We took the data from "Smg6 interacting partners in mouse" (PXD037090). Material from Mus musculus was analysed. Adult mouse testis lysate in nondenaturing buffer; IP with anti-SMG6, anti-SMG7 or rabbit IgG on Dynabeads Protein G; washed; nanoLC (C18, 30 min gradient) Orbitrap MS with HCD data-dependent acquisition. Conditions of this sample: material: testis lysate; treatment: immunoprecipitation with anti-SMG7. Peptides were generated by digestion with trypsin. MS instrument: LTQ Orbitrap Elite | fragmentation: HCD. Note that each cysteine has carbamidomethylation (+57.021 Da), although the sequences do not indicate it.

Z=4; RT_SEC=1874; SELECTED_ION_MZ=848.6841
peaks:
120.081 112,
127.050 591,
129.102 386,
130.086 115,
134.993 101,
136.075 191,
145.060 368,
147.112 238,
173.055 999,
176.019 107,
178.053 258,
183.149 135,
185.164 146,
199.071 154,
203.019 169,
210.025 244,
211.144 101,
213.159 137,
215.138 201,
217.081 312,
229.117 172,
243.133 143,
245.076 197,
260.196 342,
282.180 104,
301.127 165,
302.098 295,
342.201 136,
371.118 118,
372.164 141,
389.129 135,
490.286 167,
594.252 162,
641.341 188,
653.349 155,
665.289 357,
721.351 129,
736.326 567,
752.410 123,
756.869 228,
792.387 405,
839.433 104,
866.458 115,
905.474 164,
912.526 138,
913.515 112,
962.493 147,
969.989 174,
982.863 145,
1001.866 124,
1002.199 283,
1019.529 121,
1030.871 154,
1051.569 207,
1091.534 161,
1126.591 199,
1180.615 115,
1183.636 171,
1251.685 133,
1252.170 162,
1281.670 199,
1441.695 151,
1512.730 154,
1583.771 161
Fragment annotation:
y1 +K 147.112
y2 +I 260.196
y4 +TE 490.286
y5 +Y 653.349
y6 +V 752.410
y7 +N 866.458
y9 +GK 1051.569
y10 +E 1180.615
y11 +T 1281.670
y11^2+ 641.341
y12 +C 1441.695
y12^2+ 721.351
y13 +A 1512.730
y13^2+ 756.869
y14 +A 1583.771
y14^2+ 792.387
y16^2+ +LL 905.474
y17^2+ +E 969.989
y18^2+ +V 1019.529
y20^2+ +TL 1126.591
y26^3+ 982.863
y27^3+ +G 1001.866
y28^3+ +S 1030.871
b2 +GD 173.055
b3 +E 302.098
b4 +S 389.129
y1-H2O 129.102
y1-NH3 130.086
b4-H2O 371.118
b16-H2O^2+ 839.433
a2 145.060
int. PL-CO 183.149
int. LV-CO 185.164
int. ES-H2O 199.071
int. PL 211.144
int. LV 213.159
int. IT 215.138
int. ES 217.081
int. VE 229.117
int. EL 243.133
int. DE 245.076
int. PLA 282.180
int. YH 301.127
int. LVE 342.201
int. AYH 372.164
immonium Y 136.075
y27^3+ iso1 1002.199
Putative peptide: GDESGPLAYHITLVELLAACTEGKNVYTEIK, probability 0.99
Molecular formula: C150H239N37O50S
Precursor error: +1.6 ppm
Backbone bonds with an ion: 20 of 30